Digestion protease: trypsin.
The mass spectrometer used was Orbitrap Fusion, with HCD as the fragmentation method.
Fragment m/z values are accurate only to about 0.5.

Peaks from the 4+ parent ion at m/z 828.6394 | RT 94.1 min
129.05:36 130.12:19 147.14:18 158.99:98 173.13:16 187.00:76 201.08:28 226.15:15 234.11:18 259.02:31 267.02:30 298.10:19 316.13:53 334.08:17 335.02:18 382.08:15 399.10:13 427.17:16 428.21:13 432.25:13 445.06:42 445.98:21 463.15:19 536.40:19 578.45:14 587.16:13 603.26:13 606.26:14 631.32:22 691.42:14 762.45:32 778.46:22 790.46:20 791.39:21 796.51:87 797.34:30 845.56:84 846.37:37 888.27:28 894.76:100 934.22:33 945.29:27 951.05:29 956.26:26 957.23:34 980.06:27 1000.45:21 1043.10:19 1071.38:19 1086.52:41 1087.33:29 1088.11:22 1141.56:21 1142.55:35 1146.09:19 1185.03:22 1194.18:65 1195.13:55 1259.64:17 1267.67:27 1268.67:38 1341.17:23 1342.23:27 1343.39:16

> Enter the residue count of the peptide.
Length: 28 residues.

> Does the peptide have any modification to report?
None to report.

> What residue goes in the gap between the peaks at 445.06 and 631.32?
Peak-to-peak difference 186.26; matches tryptophan (W), residue mass 186.08.

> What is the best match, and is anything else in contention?
DAEEWFFSQSEELNKEVATHTEQIQTSK - very strong

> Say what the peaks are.
147.14  y(1)
234.11  y(2)
335.02  y(3)
463.15  y(4)
934.22  y(8)
1071.38  y(9)
536.40  y(9)++
1043.10  y(18)++
1086.52  y(19)++
1194.18  y(21)++
796.51  y(21)+++
1267.67  y(22)++
845.56  y(22)+++
1341.17  y(23)++
894.76  y(23)+++
187.00  b(2)
316.13  b(3)
445.06  b(4)
631.32  b(5)
129.05  y(1)-H2O
1141.56  y(20)-H2O++
1185.03  y(21)-H2O++
298.10  b(3)-H2O
427.17  b(4)-H2O
158.99  imm. W

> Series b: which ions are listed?
b2, b3, b4 and b5.

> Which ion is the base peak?
mz=894.76; ion=y(23)+++; description=the last 23 residues (FFSQSEELNKEVATHTEQIQTSK), charge 3+

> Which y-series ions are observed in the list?
y1, y2, y3, y4, y8, y9, y18, y19, y21, y22 and y23.

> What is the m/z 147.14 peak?
Ion y(1) is the peak at m/z 147.14: the last residue (K), charge 1+.